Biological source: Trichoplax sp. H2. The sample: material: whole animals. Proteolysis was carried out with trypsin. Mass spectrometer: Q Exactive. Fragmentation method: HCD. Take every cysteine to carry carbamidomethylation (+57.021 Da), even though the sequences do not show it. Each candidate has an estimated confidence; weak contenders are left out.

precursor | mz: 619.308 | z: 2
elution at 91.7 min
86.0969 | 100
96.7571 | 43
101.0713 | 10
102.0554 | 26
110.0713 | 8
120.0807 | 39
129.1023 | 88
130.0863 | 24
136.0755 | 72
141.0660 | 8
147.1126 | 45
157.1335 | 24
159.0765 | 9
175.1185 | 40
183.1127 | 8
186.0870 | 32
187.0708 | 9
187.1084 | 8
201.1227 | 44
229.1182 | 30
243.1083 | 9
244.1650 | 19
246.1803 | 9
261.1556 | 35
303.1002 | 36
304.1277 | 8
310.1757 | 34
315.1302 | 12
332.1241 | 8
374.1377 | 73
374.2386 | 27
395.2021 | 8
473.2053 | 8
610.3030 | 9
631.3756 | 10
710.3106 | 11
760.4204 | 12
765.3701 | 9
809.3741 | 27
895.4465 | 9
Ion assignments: 147.11 y1 +K | 261.16 y2 +N | 374.24 y3 +L | 631.38 y6 +ASV | 760.42 y7 +E | 186.09 b2 +QG | 129.10 y1-H2O | 130.09 y1-NH3 | 332.12 b3-NH3 | 101.07 a1 | 610.30 prec-H2O^2+ | 86.10 immonium L/I | 102.06 immonium E | 136.08 immonium Y
Putative IDs:
#1 QGYEEASVLNK - near certain
PTMs: none; Formula: C53H84N14O20; Share of listed intensity explained: 48%; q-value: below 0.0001; From protein: Uncharacterized protein (TRIADDRAFT_60461, B3S898); Neutral mass: 1236.601 Da; Residues the ladder does not order: Q1-G2, Y3-E4, A6-V8